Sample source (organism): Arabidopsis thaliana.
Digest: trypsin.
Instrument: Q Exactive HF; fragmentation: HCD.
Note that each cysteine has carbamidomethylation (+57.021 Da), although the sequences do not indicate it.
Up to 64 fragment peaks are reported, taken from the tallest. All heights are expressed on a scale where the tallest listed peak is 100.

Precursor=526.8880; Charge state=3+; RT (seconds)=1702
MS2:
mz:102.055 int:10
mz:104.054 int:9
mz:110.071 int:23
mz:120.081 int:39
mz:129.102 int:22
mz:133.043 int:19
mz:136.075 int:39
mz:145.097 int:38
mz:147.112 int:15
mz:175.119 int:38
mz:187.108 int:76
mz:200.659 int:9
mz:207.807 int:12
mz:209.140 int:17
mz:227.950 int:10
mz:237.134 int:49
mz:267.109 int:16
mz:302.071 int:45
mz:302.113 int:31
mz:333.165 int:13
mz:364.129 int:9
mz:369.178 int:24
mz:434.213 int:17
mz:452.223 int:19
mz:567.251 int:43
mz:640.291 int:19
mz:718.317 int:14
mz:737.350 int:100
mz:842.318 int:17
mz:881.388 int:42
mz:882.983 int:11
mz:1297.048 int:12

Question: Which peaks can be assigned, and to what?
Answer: 147.11 is y1+, 640.29 is y5+, 737.35 is y6+, 369.18 is y6++, 237.13 is b2+, 452.22 is b4+, 567.25 is b5+, 842.32 is b7+, 129.10 is y1-H2O+, 333.17 is b3-H2O+, 434.21 is b4-H2O+, 209.14 is a2+, 102.06 is immonium E, 110.07 is immonium H, 133.04 is immonium C(cam), 136.08 is immonium Y

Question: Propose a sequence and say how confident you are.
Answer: HVNTDCDPSNYEK (99%)

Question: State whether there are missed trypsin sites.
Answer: Zero missed sites.

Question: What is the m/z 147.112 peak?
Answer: You are looking at y1+ at m/z 147.112, which corresponds to the last residue (K), charge 1+.

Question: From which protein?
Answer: Zinc finger AN1 and C2H2 domain-containing stress-associated protein 11 (SAP11, Q8VZ42), residues 82 to 94 (not unique: other genes encoding it, 7).